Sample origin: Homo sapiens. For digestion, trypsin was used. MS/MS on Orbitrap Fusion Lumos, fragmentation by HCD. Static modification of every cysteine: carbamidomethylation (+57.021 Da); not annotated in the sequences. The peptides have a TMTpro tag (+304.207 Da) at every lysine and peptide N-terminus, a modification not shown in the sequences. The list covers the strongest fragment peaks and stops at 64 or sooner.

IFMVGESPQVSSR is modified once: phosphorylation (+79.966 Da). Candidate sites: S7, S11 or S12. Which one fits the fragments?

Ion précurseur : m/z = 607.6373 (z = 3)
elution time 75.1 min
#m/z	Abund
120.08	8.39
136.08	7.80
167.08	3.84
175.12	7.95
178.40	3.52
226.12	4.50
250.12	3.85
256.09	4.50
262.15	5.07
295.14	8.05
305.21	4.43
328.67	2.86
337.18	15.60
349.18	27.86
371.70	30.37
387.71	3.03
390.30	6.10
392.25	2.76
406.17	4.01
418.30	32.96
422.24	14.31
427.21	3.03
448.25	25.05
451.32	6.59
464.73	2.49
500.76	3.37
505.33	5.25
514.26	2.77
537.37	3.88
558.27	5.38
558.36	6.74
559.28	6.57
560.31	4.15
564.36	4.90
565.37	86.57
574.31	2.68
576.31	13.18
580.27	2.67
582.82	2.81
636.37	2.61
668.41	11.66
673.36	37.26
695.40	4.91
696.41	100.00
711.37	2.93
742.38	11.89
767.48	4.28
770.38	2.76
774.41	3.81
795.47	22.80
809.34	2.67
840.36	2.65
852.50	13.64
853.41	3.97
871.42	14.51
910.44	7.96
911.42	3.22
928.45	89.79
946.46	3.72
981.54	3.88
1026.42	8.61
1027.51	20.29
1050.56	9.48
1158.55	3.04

A fit to y3 at 349.18, y4 at 448.25 and y6 at 673.36 is obtained with S7 and not with S11. Compatible with y3 at 349.18, y4 at 448.25 and y6 at 673.36: S7. Not compatible: S12. S7 carries the modification: IFMVGES[Phospho]PQVSSR.

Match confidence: confident, 99%
Ion assignments: {"imm(F)": 120.08, "y1": 175.12, "int(PQ)": 226.12, "y2": 262.15, "tag ion": 305.21, "y6-NH3 2+": 328.67, "y6 2+": 337.18, "y3": 349.18, "y7-H3PO4 2+": 371.70, "a1": 390.30, "b1": 418.30, "y4": 448.25, "y9-H3PO4 2+": 464.73, "y10-H3PO4 2+": 514.26, "a2": 537.37, "y5-NH3": 559.28, "b2": 565.37, "y5": 576.31, "a3": 668.41, "y6": 673.36, "b3": 696.41, "y7-H3PO4": 742.38, "a4": 767.48, "b4": 795.47, "y7": 840.36, "b5": 852.50, "y8-H3PO4": 871.42, "y9-H3PO4": 928.45, "b6": 981.54, "y9": 1026.42, "y10-H3PO4": 1027.51, "b7-H3PO4": 1050.56, "y11-H3PO4": 1158.55}